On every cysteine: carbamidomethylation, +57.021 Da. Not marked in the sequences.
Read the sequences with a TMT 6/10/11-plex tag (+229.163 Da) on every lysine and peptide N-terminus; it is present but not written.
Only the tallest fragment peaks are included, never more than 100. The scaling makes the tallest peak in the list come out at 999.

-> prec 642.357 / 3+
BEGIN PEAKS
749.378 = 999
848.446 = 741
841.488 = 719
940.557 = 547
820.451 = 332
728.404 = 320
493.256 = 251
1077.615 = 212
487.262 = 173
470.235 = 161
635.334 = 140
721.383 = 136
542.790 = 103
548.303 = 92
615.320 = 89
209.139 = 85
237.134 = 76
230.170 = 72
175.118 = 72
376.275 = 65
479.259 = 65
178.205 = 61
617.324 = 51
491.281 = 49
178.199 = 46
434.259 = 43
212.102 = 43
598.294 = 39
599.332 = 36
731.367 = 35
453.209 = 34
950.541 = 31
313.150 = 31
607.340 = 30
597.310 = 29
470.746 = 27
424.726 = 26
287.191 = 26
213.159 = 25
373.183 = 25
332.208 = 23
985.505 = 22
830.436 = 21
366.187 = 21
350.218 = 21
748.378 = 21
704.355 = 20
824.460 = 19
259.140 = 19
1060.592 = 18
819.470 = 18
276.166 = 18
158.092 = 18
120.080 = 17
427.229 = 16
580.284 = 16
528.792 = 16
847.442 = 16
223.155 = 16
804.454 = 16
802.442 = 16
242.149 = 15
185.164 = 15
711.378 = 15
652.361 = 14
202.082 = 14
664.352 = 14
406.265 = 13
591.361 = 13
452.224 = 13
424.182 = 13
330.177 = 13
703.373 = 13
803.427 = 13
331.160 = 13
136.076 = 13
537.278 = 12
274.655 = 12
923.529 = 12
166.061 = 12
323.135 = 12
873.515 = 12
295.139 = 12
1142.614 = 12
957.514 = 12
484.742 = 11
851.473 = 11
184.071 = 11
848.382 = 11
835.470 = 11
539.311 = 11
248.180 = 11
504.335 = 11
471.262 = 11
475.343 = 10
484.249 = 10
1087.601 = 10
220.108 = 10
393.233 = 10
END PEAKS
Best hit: GFGGSNVHVILQPNTR (prob. 0.99)
Chemical formula: C82[13C]4H138N25[15N]O24
Explained intensity: 87%
Backbone bonds with an ion: 14 of 15
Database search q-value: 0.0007
Protein: Fatty acid synthase (Fasn, P19096)
Position in protein: 394-409
Ion assignments: 120.080 [F immonium], 158.092 [y1-NH3], 175.118 [y1], 184.071 [internal-SN-H2O], 185.164 [internal-VI-CO], 202.082 [internal-SN], 209.139 [internal-VH-CO], 212.102 [internal-PN], 213.159 [internal-VI], 230.170 [whole tag], 237.134 [internal-VH], 242.149 [internal-LQ], 259.140 [y2-NH3], 276.166 [y2], 287.191 [b1], 295.139 [internal-PNT-H2O], 313.150 [internal-PNT], 350.218 [internal-HVI], 373.183 [y3-NH3], 406.265 [a2], 434.259 [b2], 470.235 [y4-NH3], 484.249 [b8-H2O²⁺], 484.742 [b8-NH3²⁺], 487.262 [y4], 491.281 [b3], 493.256 [b8²⁺], 539.311 [y9²⁺], 542.790 [b9²⁺], 548.303 [b4], 597.310 [y5-H2O], 598.294 [y5-NH3], 599.332 [b10²⁺], 607.340 [a5], 615.320 [y5], 617.324 [b5-H2O], 635.334 [b5], 711.378 [y6-NH3], 721.383 [a6], 728.404 [y6], 731.367 [b6-H2O], 749.378 [b6], 820.451 [a7], 824.460 [y7-NH3], 830.436 [b7-H2O], 841.488 [y7], 848.446 [b7], 923.529 [y8-NH3], 940.557 [y8], 957.514 [a8], 985.505 [b8], 1060.592 [y9-NH3], 1077.615 [y9]

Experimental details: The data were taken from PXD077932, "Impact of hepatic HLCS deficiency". In terms of species, the sample is from Mus musculus. Sample conditions: run type: fraction series; material: liver; genotype: Hlcs floxed; time: 24 h fasted; tmt mix: eGFP-injected control and iCre-injected Hlcs liver knockout; fraction: 7. The protease here was trypsin. For these measurements the instrument was Orbitrap Fusion Lumos and fragmentation was done by HCD.